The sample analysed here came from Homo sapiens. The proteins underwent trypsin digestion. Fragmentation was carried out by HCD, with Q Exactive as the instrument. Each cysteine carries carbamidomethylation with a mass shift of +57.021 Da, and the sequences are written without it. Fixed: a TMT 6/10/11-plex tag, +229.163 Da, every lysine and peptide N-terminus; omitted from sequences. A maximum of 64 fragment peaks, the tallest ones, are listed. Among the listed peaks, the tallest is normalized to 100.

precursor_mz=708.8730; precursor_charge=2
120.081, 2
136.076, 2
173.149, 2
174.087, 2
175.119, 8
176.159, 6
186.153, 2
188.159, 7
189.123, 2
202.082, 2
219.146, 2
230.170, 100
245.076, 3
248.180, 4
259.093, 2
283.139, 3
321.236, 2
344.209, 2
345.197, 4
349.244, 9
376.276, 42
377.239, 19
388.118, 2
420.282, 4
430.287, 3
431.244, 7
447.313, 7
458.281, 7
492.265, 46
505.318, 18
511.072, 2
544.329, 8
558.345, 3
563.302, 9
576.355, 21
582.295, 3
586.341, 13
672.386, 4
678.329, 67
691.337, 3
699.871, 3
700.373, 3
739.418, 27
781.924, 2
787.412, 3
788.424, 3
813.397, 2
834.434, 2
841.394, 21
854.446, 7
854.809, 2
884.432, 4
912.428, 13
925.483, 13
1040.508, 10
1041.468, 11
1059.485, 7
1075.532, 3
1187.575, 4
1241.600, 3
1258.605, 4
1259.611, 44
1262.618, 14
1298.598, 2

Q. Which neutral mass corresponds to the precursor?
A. 1415.731 Da, calculated as (m/z − 1.00728) × 2.

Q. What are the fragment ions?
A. imm. F at 120.081, imm. Y at 136.076, whole tag at 230.170, a1 at 349.244, y1 at 376.276, b1 at 377.239, b2 at 492.265, y2 at 505.318, y3-H2O at 558.345, b3 at 563.302, y3 at 576.355, b4 at 678.329, precursor-H2O 2+ at 699.871, precursor-H2O 2+ iso1 at 700.373, y4 at 739.418, a5 at 813.397, b5 at 841.394, y5 at 854.446, a6 at 884.432, b6 at 912.428, y6 at 925.483, y7 at 1040.508, b7 at 1041.468

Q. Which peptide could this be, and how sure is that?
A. FDADYAEK
Posterior probability: 99%
Alternative assignments: none in contention